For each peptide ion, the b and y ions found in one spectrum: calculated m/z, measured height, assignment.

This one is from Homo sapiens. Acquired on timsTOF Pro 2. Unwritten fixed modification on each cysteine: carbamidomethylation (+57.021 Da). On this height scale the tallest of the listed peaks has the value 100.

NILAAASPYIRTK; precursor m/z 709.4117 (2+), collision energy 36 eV
mass = 341.218 | rel = 100 | assignment = b3
mass = 404.262 | rel = 56 | assignment = y3
mass = 483.293 | rel = 15 | assignment = b5
mass = 554.330 | rel = 94 | assignment = b6
mass = 680.409 | rel = 54 | assignment = y5
mass = 777.462 | rel = 46 | assignment = y6
mass = 864.494 | rel = 44 | assignment = y7
mass = 935.531 | rel = 33 | assignment = y8
mass = 1006.568 | rel = 18 | assignment = y9
mass = 1077.605 | rel = 12 | assignment = y10
mass = 1190.689 | rel = 28 | assignment = y11

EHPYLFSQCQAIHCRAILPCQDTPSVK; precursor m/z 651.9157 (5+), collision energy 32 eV
mass = 267.109 | rel = 35 | assignment = b2
mass = 430.266 | rel = 69 | assignment = y4
mass = 437.708 | rel = 52 | assignment = b7++
mass = 516.245 | rel = 33 | assignment = y9++
mass = 527.225 | rel = 39 | assignment = b4
mass = 531.314 | rel = 40 | assignment = y5
mass = 629.329 | rel = 18 | assignment = y11++
mass = 640.309 | rel = 73 | assignment = b5
mass = 646.341 | rel = 100 | assignment = y6
mass = 742.898 | rel = 29 | assignment = y13++
mass = 774.399 | rel = 26 | assignment = y7
mass = 787.377 | rel = 14 | assignment = b6
mass = 874.409 | rel = 29 | assignment = b7
mass = 886.388 | rel = 13 | assignment = b14++
mass = 891.443 | rel = 39 | assignment = y15++
mass = 1002.468 | rel = 27 | assignment = b8
mass = 1031.483 | rel = 26 | assignment = y9
mass = 1308.628 | rel = 37 | assignment = y22++

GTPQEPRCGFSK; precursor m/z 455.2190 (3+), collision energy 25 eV
mass = 234.145 | rel = 41 | assignment = y2
mass = 381.213 | rel = 21 | assignment = y3
mass = 426.213 | rel = 25 | assignment = y7++
mass = 490.735 | rel = 3 | assignment = y8++
mass = 554.764 | rel = 49 | assignment = y9++
mass = 598.265 | rel = 27 | assignment = y5
mass = 603.290 | rel = 100 | assignment = y10++
mass = 754.366 | rel = 12 | assignment = y6
mass = 851.419 | rel = 25 | assignment = y7
mass = 980.462 | rel = 19 | assignment = y8
mass = 1108.520 | rel = 20 | assignment = y9

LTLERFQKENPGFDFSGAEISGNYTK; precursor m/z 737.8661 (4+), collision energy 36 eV
mass = 248.160 | rel = 16 | assignment = y2
mass = 335.164 | rel = 29 | assignment = y6++
mass = 411.224 | rel = 13 | assignment = y3
mass = 456.227 | rel = 24 | assignment = y8++
mass = 508.798 | rel = 22 | assignment = b8++
mass = 520.256 | rel = 24 | assignment = y10++
mass = 525.267 | rel = 26 | assignment = y4
mass = 573.319 | rel = 37 | assignment = b9++
mass = 582.288 | rel = 52 | assignment = y5
mass = 613.367 | rel = 18 | assignment = b5
mass = 637.307 | rel = 29 | assignment = y12++
mass = 669.320 | rel = 100 | assignment = y6
mass = 707.378 | rel = 23 | assignment = b12++
mass = 760.435 | rel = 21 | assignment = b6
mass = 780.912 | rel = 29 | assignment = b13++
mass = 782.404 | rel = 41 | assignment = y7
mass = 838.426 | rel = 50 | assignment = b14++
mass = 888.494 | rel = 13 | assignment = b7
mass = 911.447 | rel = 19 | assignment = y8
mass = 911.960 | rel = 83 | assignment = b15++
mass = 955.476 | rel = 30 | assignment = b16++
mass = 982.484 | rel = 20 | assignment = y9
mass = 983.987 | rel = 30 | assignment = b17++
mass = 1016.589 | rel = 12 | assignment = b8
mass = 1019.505 | rel = 23 | assignment = b18++
mass = 1039.505 | rel = 14 | assignment = y10
mass = 1084.026 | rel = 88 | assignment = b19++
mass = 1126.537 | rel = 19 | assignment = y11
mass = 1140.568 | rel = 14 | assignment = b20++
mass = 1145.631 | rel = 10 | assignment = b9
mass = 1184.084 | rel = 11 | assignment = b21++
mass = 1259.674 | rel = 11 | assignment = b10
mass = 1273.606 | rel = 6 | assignment = y12
mass = 1388.633 | rel = 18 | assignment = y13

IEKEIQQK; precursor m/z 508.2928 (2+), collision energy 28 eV
mass = 516.314 | rel = 100 | assignment = y4
mass = 613.356 | rel = 77 | assignment = b5
mass = 645.357 | rel = 73 | assignment = y5
mass = 741.414 | rel = 78 | assignment = b6
mass = 773.452 | rel = 60 | assignment = y6
mass = 869.473 | rel = 37 | assignment = b7

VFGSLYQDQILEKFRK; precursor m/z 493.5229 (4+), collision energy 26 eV
mass = 247.144 | rel = 27 | assignment = b2
mass = 303.214 | rel = 30 | assignment = y2
mass = 304.166 | rel = 45 | assignment = b3
mass = 391.198 | rel = 59 | assignment = b4
mass = 410.756 | rel = 53 | assignment = y6++
mass = 450.282 | rel = 31 | assignment = y3
mass = 504.282 | rel = 39 | assignment = b5
mass = 578.377 | rel = 46 | assignment = y4
mass = 588.840 | rel = 45 | assignment = y9++
mass = 652.870 | rel = 44 | assignment = y10++
mass = 667.345 | rel = 64 | assignment = b6
mass = 707.420 | rel = 40 | assignment = y5
mass = 734.401 | rel = 100 | assignment = y11++
mass = 795.404 | rel = 27 | assignment = b7
mass = 820.504 | rel = 42 | assignment = y6
mass = 862.970 | rel = 41 | assignment = y14++
mass = 933.588 | rel = 16 | assignment = y7
mass = 936.504 | rel = 25 | assignment = y15++
mass = 1176.674 | rel = 35 | assignment = y9
mass = 1304.732 | rel = 17 | assignment = y10

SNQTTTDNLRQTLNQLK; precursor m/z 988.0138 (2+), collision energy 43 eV
mass = 388.255 | rel = 74 | assignment = y3
mass = 716.430 | rel = 40 | assignment = y6
mass = 748.311 | rel = 100 | assignment = b7
mass = 1227.717 | rel = 80 | assignment = y10
mass = 1259.597 | rel = 49 | assignment = b11
mass = 1473.729 | rel = 34 | assignment = b13

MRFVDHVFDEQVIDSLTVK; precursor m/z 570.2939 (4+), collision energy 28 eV
mass = 325.160 | rel = 35 | assignment = b5++
mass = 347.229 | rel = 49 | assignment = y3
mass = 443.224 | rel = 49 | assignment = b7++
mass = 460.313 | rel = 44 | assignment = y4
mass = 547.345 | rel = 47 | assignment = y5
mass = 574.271 | rel = 94 | assignment = b9++
mass = 638.793 | rel = 100 | assignment = b10++
mass = 662.372 | rel = 34 | assignment = y6
mass = 702.822 | rel = 73 | assignment = b11++
mass = 746.898 | rel = 52 | assignment = y13++
mass = 775.456 | rel = 58 | assignment = y7
mass = 786.372 | rel = 34 | assignment = b6
mass = 1032.508 | rel = 10 | assignment = b8